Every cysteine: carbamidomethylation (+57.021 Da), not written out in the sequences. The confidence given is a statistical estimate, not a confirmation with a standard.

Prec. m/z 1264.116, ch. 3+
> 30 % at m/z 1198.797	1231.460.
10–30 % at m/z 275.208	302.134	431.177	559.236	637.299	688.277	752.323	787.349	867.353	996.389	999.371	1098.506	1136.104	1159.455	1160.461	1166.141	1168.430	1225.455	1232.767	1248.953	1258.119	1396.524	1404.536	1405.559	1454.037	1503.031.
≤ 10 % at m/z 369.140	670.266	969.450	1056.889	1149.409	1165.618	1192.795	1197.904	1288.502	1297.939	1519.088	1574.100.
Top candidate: TAEEQEVS(ph)LEAES(ph)DDRS(ph)EEQEYEDDCSDKK - firm, 98%
Modifications: phosphorylation on S8, phosphorylation on S13 and phosphorylation on S17
Elemental formula: C140H219N38O77P3S
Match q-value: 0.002
Order taken from the database: T1-E3, S8-E10, A11-E12, S13-D14, R16-Q20, C26-D28
Interpreted peaks: 275.21 is y2 | 302.13 is b3 | 431.18 is b4 | 559.24 is b5 | 637.30 is y5 | 670.27 is b6-H2O | 688.28 is b6 | 752.32 is y6 | 787.35 is b7 | 867.35 is y7 | 969.45 is b9-H3PO4 | 996.39 is y8 | 999.37 is y15++ | 1056.89 is y16++ | 1098.51 is b10-H3PO4 | 1159.46 is y9 | 1160.46 is y9 isotope | 1197.90 is y18++ | 1231.46 is precursor-H3PO4+++ | 1248.95 is y20-H3PO4++ | 1258.12 is precursor-H2O+++ | 1288.50 is y10 | 1297.94 is y20++ | 1503.03 is y24-H3PO4++

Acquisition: Species sampled: Arabidopsis thaliana. Experimental condition: strain: Col-0; genotype: wild type; material: root; treatment: abscisic acid (ABA); dose: 50 µM; time: 0 min; extract: phosphopeptide enrichment (HAMMOC). Protein cleavage by trypsin. The instrument was Q Exactive, and the fragmentation method was HCD.